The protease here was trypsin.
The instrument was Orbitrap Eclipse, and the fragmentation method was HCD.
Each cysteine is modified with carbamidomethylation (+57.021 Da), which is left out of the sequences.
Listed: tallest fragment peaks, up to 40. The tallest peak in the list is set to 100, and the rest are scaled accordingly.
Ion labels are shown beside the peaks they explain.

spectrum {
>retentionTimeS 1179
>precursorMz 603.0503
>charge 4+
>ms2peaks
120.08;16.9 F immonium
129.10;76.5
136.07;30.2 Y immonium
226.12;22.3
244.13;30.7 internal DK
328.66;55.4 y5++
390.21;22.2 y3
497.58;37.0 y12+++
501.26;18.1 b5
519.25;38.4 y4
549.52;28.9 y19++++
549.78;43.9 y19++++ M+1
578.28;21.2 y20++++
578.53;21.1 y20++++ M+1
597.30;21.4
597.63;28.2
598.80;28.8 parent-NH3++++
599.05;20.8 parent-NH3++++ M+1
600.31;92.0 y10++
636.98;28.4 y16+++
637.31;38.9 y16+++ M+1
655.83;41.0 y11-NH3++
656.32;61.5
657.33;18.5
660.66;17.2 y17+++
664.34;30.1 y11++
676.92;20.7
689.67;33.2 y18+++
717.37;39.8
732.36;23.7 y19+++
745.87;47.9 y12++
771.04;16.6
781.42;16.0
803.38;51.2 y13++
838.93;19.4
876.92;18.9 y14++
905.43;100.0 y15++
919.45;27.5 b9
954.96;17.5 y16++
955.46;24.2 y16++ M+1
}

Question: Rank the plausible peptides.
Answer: VDKSAVGFDYQGKTEKHESQR (near certain)